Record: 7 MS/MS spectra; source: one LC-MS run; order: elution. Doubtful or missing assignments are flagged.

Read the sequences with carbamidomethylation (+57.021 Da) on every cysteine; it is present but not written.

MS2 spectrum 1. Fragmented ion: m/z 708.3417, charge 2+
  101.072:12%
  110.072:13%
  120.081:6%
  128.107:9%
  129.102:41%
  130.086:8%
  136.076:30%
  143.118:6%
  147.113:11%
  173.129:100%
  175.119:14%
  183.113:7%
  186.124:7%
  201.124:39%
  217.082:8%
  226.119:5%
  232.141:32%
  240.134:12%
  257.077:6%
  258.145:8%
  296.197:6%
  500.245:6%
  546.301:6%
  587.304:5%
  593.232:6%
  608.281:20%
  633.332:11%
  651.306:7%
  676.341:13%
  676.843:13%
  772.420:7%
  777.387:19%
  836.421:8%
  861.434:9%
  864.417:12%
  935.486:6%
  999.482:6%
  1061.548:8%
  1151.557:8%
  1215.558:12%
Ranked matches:
1. TVTDYGKDLM(+15.99)EK 90%
Calculated mass: 1414.6650 Da | Explained intensity: 66%
Fragment matches: 147.113 (y1); 651.306 (y5); 836.421 (y7); 999.482 (y8); 500.245 (y8²⁺); 1215.558 (y10); 608.281 (y10²⁺); 201.124 (b2); 129.102 (y1-H2O); 130.086 (y1-NH3); 258.145 (y2-H2O); 587.304 (y5-CH4SO); 772.420 (y7-CH4SO); 935.486 (y8-CH4SO); 1151.557 (y10-CH4SO); 183.113 (b2-H2O); 173.129 (a2); 676.341 (precursor-CH4SO²⁺); 186.124 (int GK); 217.082 (int TD); 136.076 (imm. Y); 676.843 (precursor-CH4SO²⁺ isotope)

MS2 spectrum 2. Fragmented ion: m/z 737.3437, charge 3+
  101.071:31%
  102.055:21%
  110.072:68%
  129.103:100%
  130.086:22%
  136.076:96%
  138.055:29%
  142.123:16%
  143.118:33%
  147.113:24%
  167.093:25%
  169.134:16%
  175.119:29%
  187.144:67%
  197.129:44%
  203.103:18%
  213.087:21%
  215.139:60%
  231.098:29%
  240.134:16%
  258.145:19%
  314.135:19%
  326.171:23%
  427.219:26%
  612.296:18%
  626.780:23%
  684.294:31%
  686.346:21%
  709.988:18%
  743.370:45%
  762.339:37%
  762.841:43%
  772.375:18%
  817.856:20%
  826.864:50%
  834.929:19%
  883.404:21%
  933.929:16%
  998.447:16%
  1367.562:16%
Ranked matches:
1. LTETIEGVDAEDGHGPGEQQK 99%
Calculated mass: 2209.0135 Da | Explained intensity: 71%
Fragment matches: 147.113 (y1); 686.346 (y6); 743.370 (y7); 626.780 (y12²⁺); 684.294 (y13²⁺); 762.339 (y15²⁺); 826.864 (y16²⁺); 883.404 (y17²⁺); 933.929 (y18²⁺); 998.447 (y19²⁺); 215.139 (b2); 762.841 (b15²⁺); 129.103 (y1-H2O); 130.086 (y1-NH3); 258.145 (y2-NH3); 817.856 (y16-H2O²⁺); 197.129 (b2-H2O); 326.171 (b3-H2O); 427.219 (b4-H2O); 187.144 (a2); 203.103 (int TE-CO); 213.087 (int TE-H2O); 231.098 (int TE); 101.071 (imm. Q); 102.055 (imm. E); 110.072 (imm. H)

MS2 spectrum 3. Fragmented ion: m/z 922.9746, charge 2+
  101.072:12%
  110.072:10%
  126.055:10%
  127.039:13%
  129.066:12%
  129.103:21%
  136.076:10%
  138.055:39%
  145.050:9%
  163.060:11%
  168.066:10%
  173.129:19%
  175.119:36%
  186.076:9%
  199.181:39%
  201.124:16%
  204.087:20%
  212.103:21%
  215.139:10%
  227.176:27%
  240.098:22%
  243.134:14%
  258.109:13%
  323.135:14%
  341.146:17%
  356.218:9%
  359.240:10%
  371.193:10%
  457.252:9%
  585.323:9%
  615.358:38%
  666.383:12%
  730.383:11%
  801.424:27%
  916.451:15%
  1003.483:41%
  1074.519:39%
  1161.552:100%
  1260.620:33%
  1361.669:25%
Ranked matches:
1. LLEQTVSASDADQQALR 99%
Calculated mass: 1843.9276 Da | Explained intensity: 71%
Fragment matches: 175.119 (y1); 359.240 (y3); 615.358 (y5); 730.383 (y6); 801.424 (y7); 916.451 (y8); 1003.483 (y9); 1074.519 (y10); 1161.552 (y11); 1260.620 (y12); 1361.669 (y13); 227.176 (b2); 356.218 (b3); 585.323 (b5); 666.383 (b6-H2O); 199.181 (a2); 173.129 (int TV-CO); 201.124 (int TV); 215.139 (int LE-CO); 240.098 (int EQ-H2O); 243.134 (int LE); 258.109 (int EQ); 371.193 (int LEQ); 101.072 (imm. Q)

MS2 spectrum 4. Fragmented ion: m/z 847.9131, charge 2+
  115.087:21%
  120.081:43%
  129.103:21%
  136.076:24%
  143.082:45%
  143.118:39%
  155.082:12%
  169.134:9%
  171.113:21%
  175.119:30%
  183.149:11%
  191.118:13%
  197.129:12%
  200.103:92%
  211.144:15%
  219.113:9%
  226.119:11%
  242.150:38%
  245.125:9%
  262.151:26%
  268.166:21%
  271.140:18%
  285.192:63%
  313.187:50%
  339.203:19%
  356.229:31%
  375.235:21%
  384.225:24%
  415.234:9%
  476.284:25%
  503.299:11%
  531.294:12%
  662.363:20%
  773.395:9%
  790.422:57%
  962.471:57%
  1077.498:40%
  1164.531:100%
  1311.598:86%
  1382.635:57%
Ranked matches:
1. AAGLAFSDGDQWTLSR 99%
Calculated mass: 1693.8060 Da | Explained intensity: 85%
Fragment matches: 175.119 (y1); 262.151 (y2); 375.235 (y3); 476.284 (y4); 662.363 (y5); 790.422 (y6); 962.471 (y8); 1077.498 (y9); 1164.531 (y10); 1311.598 (y11); 1382.635 (y12); 143.082 (b2); 200.103 (b3); 313.187 (b4); 384.225 (b5); 531.294 (b6); 245.125 (y2-NH3); 773.395 (y6-NH3); 115.087 (a2); 285.192 (a4); 356.229 (a5); 503.299 (a6); 143.118 (int GL-CO); 171.113 (int GL); 191.118 (int AF-CO); 219.113 (int AF); 242.150 (int AGL); 120.081 (imm. F)

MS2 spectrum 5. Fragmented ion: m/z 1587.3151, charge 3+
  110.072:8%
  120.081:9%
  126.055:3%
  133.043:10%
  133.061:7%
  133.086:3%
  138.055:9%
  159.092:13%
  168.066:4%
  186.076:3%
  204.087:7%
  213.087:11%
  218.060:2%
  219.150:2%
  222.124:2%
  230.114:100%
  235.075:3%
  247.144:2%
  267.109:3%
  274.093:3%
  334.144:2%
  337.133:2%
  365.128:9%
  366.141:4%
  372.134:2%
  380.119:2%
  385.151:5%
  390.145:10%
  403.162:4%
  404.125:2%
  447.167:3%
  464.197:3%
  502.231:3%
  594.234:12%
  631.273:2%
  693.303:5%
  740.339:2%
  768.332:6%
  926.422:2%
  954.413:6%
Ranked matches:
1. DTWVEHWPEEDECQDEENQKQCQDLGAFTESM(+15.99)VVFGCPN 90%
Calculated mass: 4758.9156 Da | Explained intensity: 86%
Fragment matches: 133.061 (y1); 230.114 (y2); 390.145 (y3); 447.167 (y4); 594.234 (y5); 693.303 (y6); 403.162 (b3); 502.231 (b4); 631.273 (b5); 768.332 (b6); 954.413 (b7); 213.087 (y2-NH3); 372.134 (y3-H2O); 385.151 (b3-H2O); 740.339 (a6); 926.422 (a7); 218.060 (int GC); 219.150 (int VF-CO); 235.075 (int SM(+15.99)); 247.144 (int VF); 267.109 (int EH); 334.144 (int SM(+15.99)V); 365.128 (int FGC); 404.125 (int CQD); 464.197 (int VFGC); 110.072 (imm. H); 120.081 (imm. F); 133.043 (imm. C(cam)); 159.092 (imm. W)

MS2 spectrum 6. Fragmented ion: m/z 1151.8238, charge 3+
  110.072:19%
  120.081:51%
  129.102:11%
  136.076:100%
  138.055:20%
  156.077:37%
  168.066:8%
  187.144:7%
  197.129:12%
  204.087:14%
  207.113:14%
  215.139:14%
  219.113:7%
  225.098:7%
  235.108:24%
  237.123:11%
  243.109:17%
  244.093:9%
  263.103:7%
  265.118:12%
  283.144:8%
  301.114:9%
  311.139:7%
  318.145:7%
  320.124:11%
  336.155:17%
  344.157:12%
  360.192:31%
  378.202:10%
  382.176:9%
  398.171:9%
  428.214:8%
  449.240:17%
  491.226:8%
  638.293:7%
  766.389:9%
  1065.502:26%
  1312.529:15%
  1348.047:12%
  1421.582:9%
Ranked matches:
1. LTYAYFAGGDAGDAFDGFDFGDDPSDKFFTSH 90%
Calculated mass: 3452.4422 Da | Explained intensity: 92%
Fragment matches: 156.077 (y1); 243.109 (y2); 344.157 (y3); 491.226 (y4); 638.293 (y5); 766.389 (y6); 1065.502 (y9); 1312.529 (y25²⁺); 1348.047 (y26²⁺); 1421.582 (y27²⁺); 215.139 (b2); 378.202 (b3); 449.240 (b4); 225.098 (y2-H2O); 197.129 (b2-H2O); 360.192 (b3-H2O); 187.144 (a2); 207.113 (int YA-CO); 219.113 (int FA); 235.108 (int YA); 237.123 (int TY-CO); 244.093 (int GDA); 263.103 (int FD); 265.118 (int TY); 283.144 (int YF-CO); 301.114 (int AGGD); 311.139 (int YF); 318.145 (int TYA-H2O); 320.124 (int FDG); 336.155 (int TYA); 382.176 (int AYF); 398.171 (int YAY); 428.214 (int PSDK); 110.072 (imm. H); 120.081 (imm. F); 136.076 (imm. Y)

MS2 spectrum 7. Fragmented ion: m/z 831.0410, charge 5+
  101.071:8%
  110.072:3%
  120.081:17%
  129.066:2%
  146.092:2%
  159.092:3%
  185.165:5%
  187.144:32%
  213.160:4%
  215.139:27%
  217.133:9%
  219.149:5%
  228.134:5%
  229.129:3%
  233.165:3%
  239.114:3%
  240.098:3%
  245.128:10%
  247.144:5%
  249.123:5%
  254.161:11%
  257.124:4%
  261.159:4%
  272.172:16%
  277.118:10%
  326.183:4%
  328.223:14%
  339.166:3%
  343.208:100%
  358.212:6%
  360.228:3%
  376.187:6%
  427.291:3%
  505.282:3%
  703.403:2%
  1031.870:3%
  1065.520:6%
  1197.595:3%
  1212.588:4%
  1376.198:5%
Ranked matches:
1. TLLVFEVQQPFLFVLWDQQHKFPVFMGRVYDPRA 60%
Fragment matches: 343.208 (y3); 1031.870 (y25³⁺); 215.139 (b2); 328.223 (b3); 427.291 (b4); 703.403 (b6); 229.129 (y2-NH3); 326.183 (y3-NH3); 187.144 (a2); 185.165 (int LV-CO); 213.160 (int LV); 217.133 (int PF-CO); 219.149 (int VF-CO); 228.134 (int VQ); 233.165 (int FL-CO); 245.128 (int PF); 247.144 (int VF); 249.123 (int FE-CO); 254.161 (int PR); 257.124 (int QQ); 261.159 (int FL); 277.118 (int FE); 358.212 (int PFL); 360.228 (int LVF); 376.187 (int VFE); 505.282 (int PFLF); 101.071 (imm. Q); 110.072 (imm. H); 120.081 (imm. F); 159.092 (imm. W)

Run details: Sample source (organism): Homo sapiens. Experimental condition: material: plasma; extract: strong anion exchange eluate, 0.8 M NaCl, chondroitinase ABC; method: Q Exactive, HCD. MS/MS fragmentation: HCD.